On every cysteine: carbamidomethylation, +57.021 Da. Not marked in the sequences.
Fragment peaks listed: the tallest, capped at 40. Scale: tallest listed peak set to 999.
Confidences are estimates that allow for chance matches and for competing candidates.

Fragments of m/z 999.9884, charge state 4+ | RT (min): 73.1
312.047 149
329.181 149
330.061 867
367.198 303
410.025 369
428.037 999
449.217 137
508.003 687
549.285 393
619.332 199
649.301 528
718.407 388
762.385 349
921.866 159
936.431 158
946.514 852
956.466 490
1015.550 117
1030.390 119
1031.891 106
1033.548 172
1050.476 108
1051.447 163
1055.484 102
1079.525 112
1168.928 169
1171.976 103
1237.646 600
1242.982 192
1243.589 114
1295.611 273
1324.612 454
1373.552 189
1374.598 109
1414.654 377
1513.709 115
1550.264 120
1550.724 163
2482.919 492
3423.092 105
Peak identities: y4+ = 449.22, y6+ = 649.30, y7+ = 762.39, y9+ = 956.47, y25++ = 1295.61, b5+ = 619.33, b6+ = 718.41, b8+ = 946.51, b9+ = 1033.55, b11+ = 1237.65, b9-H2O+ = 1015.55
Matches:
1. RAFIMVLDSFGIGATEDADRFGDVGADTLGHIAEACAK, probability 0.90
PTMs: only the fixed ones
Chemical formula: C173H270N48O57S2
Theoretical neutral mass: 3995.9146 Da
Intensity explained: 35%
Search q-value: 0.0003
Neutral mass: 3995.924 Da
Residues the ladder does not order: R1-M5, L7-D8, F10-G11, I12-G13, A14-L29, G30-H31, A33-E34, A35-K38

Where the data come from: The proteins had been digested by trypsin.